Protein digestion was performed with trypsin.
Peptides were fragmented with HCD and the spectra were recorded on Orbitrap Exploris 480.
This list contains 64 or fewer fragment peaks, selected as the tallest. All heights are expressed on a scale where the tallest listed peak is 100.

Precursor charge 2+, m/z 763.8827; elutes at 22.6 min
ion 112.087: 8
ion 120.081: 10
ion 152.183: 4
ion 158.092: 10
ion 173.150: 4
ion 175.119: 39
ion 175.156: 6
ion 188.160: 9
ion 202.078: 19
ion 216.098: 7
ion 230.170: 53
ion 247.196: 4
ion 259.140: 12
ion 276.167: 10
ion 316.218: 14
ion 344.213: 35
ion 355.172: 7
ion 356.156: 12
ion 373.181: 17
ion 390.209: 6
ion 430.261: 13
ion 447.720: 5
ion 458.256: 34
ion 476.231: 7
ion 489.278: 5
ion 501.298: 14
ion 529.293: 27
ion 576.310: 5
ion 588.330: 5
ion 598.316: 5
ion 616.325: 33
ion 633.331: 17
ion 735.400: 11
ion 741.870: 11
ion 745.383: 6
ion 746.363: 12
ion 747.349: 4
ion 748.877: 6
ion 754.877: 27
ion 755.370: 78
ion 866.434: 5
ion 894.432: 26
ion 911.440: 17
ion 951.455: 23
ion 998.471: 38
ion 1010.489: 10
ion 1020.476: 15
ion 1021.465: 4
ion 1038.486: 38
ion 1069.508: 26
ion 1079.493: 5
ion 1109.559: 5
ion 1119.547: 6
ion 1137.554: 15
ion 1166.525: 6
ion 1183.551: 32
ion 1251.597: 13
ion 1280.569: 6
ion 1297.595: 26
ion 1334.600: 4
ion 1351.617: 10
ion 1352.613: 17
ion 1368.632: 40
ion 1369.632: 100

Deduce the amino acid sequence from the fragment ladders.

Precursor record: m/z 763.8827 | charge 2+ | neutral mass 1525.751 Da.

y ladder, starting at 19.018 for water plus a proton, read from the C-terminus:
y1 175.119: +156.101 = R
y2 276.167: +101.048 = T
y3 390.209: +114.042 = N
y4 489.278: +99.069 = V
y5 576.310: +87.032 = S
y6 633.331: +57.021 = G
y8 911.440: +278.109 = a gap that could be D + Y, or F + M
y9 998.471: +87.031 = S
y10 1069.508: +71.037 = A
y11 1183.551: +114.043 = N
Step from the last y ion to MH+: 343.21 = N with the terminal +229.16

Start at 1.007 (a proton) and follow the b series from the N-terminus:
b1 344.213: +343.206 = N with the terminal +229.16
b2 458.256: +114.043 = N
b3 529.293: +71.037 = A
b4 616.325: +87.032 = S
b6 894.432: +278.107 = a gap that could be D + Y, or F + M
b7 951.455: +57.023 = G
b8 1038.486: +87.031 = S
b9 1137.554: +99.068 = V
b10 1251.597: +114.043 = N
Taking water and the last b ion from MH+ leaves 257.15 = a gap that could be R + T

The steps fix [TMT6plex]-NNAS{278.107}GSVNTR, where a mass stands for residues that they leave open.

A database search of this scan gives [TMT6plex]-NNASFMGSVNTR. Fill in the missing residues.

FM weighs 278.109, for the gap of 278.107.
The whole peptide comes to 1525.751 Da, against 1525.751 measured.

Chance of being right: 99%
Explained peaks: Imm-R-NH3 (112.087); Imm-F (120.081); y1-NH3+ (158.092); y1+ (175.119); int. NT (216.098); tag ion (230.170); y2-NH3+ (259.140); y2+ (276.167); a1+ (316.218); b1+ (344.213); y3-NH3+ (373.181); y3+ (390.209); a2+ (430.261); b2+ (458.256); y4+ (489.278); a3+ (501.298); b3+ (529.293); y5+ (576.310); a4+ (588.330); b4-H2O+ (598.316); b4+ (616.325); y6+ (633.331); b5-H2O+ (745.383); b5-NH3+ (746.363); y7-NH3+ (747.349); prec-H2O++ (754.877); prec-NH3++ (755.370); a6+ (866.434); b6+ (894.432); y8+ (911.440); b7+ (951.455); y9+ (998.471); a8+ (1010.489); b8-H2O+ (1020.476); b8-NH3+ (1021.465); b8+ (1038.486); y10+ (1069.508); a9+ (1109.559); b9-H2O+ (1119.547); b9+ (1137.554); y11-NH3+ (1166.525); y11+ (1183.551); b10+ (1251.597)